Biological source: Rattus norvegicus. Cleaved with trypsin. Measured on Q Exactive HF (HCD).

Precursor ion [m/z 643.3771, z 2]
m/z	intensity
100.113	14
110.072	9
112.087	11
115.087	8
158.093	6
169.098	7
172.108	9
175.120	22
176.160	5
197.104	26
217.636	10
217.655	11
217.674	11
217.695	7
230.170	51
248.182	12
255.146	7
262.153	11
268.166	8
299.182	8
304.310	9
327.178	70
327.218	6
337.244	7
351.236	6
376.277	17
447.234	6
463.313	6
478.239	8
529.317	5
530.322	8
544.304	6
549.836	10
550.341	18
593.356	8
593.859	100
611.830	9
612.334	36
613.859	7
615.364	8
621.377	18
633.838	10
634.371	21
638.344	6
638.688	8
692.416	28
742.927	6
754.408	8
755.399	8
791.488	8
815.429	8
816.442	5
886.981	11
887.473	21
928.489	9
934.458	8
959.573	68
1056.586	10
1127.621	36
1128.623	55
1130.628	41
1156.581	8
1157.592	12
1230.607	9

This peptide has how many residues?
11 residues in total.

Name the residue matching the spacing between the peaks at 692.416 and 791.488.
Gap of 99.072 observed, consistent with residue mass 99.068 for valine (V).

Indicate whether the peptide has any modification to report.
Yes. Modification list: acetylation on the N-terminus and a TMT 6/10/11-plex tag on K11.

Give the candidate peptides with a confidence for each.
1. (ac)-AGRPAVAASSK(tmt)	99%

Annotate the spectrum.
376.277 y1; 463.313 y2; 550.341 y3; 621.377 y4; 692.416 y5; 791.488 y6; 959.573 y8; 327.178 b3; 478.239 b5-NH3; 447.234 b10-NH3++; 299.182 a3; 634.371 prec-H2O++; 268.166 int. PAV; 112.087 R-NH3 immonium; 230.170 whole tag

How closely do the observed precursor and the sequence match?
Error in ppm: +3.4 (calculated m/z 643.3749).